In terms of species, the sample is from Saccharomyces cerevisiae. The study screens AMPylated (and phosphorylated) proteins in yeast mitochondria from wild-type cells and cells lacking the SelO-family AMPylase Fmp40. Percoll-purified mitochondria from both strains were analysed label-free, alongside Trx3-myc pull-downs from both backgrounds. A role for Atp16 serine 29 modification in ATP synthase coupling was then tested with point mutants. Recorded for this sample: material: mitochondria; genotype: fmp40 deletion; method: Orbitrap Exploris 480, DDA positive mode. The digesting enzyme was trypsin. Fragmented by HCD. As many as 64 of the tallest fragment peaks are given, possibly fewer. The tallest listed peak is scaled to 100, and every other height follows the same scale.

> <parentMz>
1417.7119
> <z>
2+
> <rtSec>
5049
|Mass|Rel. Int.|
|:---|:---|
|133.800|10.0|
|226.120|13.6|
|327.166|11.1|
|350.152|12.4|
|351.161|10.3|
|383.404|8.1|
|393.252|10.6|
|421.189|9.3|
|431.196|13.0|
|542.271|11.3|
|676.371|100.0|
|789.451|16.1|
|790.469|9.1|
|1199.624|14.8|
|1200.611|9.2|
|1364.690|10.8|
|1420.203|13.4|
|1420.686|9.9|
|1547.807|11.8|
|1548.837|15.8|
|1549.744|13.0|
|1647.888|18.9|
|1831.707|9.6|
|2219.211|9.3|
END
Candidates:
#1 YWAPQTSQNLVNATENDLLPADFVK	low, 60%
Observed mass: 2833.409 Da
Fragment annotation:
mz,ion
327.166,internal-PQT
350.152,b2
393.252,y3
421.189,b3
431.196,internal-PADF
676.371,y6
789.451,y7